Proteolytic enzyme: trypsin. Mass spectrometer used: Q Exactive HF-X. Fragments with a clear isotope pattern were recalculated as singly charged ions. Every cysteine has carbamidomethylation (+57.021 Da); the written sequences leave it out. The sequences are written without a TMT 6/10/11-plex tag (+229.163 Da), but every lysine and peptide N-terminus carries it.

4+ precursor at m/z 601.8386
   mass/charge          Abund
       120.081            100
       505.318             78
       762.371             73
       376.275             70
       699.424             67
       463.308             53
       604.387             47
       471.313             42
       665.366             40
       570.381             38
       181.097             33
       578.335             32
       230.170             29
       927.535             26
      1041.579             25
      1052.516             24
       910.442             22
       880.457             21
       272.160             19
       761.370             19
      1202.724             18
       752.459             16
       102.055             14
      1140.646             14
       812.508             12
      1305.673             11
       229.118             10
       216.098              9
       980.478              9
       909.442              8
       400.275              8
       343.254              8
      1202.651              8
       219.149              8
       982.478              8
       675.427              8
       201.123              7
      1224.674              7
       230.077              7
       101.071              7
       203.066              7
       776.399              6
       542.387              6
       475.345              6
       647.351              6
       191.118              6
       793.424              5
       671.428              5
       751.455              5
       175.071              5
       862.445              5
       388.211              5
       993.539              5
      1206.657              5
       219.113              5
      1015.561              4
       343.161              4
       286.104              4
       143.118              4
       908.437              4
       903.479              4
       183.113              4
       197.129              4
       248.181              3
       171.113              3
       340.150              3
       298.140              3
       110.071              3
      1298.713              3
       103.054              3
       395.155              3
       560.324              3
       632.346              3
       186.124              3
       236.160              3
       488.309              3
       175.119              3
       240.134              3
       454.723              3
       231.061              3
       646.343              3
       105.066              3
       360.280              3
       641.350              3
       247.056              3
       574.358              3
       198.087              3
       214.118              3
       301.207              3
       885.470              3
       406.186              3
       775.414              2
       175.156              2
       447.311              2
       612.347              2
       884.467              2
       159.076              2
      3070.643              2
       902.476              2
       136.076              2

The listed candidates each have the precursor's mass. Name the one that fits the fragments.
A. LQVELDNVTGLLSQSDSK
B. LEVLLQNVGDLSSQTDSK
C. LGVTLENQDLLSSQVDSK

Candidate A.

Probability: 99%
Fragment assignments:
ion	m/z
imm Q	101.071
imm E	102.055
intact tag	230.170
internal TGL	272.160
internal LDN	343.161
b_1	343.254
y_1	376.275
y_5-H2O^2	388.211
y_2	463.308
b_2	471.313
a_3	542.387
y_3-H2O	560.324
b_3	570.381
y_3	578.335
y_4-H2O	647.351
y_4	665.366
a_4	671.428
b_4	699.424
y_5-H2O	775.414
y_5-NH3	776.399
y_5	793.424
b_5	812.508
y_6-H2O	862.445
y_6	880.457
b_6	927.535
y_7	993.539
b_7	1041.579
b_8	1140.646
b_9-NH3	1224.674
b_10	1298.713